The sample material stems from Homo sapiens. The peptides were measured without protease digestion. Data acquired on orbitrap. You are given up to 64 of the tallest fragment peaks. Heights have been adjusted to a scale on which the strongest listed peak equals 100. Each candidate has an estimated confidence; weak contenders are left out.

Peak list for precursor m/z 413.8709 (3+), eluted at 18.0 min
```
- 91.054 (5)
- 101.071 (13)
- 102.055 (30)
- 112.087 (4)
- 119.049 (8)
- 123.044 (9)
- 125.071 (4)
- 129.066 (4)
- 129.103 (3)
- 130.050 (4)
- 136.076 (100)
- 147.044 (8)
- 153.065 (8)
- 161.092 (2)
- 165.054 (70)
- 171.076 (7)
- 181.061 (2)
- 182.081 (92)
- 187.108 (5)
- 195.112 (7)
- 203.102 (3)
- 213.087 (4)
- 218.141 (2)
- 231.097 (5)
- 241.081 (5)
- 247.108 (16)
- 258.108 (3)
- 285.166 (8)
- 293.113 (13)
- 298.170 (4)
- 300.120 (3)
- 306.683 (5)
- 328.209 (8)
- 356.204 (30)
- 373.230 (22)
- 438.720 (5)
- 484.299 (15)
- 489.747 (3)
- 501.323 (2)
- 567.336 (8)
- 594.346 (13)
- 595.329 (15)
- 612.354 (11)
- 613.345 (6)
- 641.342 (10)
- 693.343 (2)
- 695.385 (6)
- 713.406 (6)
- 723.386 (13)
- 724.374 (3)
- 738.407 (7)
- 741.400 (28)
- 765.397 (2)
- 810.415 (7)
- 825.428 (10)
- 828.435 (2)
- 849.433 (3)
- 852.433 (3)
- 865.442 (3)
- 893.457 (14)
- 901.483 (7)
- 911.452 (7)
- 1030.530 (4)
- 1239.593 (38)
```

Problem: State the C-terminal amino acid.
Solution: Tyrosine (Y)

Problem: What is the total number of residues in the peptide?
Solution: 10 residues.

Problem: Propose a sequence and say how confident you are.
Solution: RQAKQESTEY
Confidence: very strong
Other possibilities: n/a

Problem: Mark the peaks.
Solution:
imm Q: 101.071
imm E: 102.055
imm R-NH3: 112.087
imm Y: 136.076
y1: 182.081
internal-TE-CO: 203.102
internal-TE-H2O: 213.087
internal-TE: 231.097
internal-QE: 258.108
b2: 285.166
y2-H2O: 293.113
b5-NH3 2+: 298.170
b5 2+: 306.683
a3: 328.209
b3: 356.204
b4: 484.299
b5-H2O: 594.346
b5-NH3: 595.329
b5: 612.354
a6: 713.406
b6-H2O: 723.386
b6-NH3: 724.374
b6: 741.400
b7-H2O: 810.415
b7: 828.435
precursor: 1239.593

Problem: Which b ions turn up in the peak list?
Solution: b2, b3, b4, b5, b6 and b7.

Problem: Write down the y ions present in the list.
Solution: y1.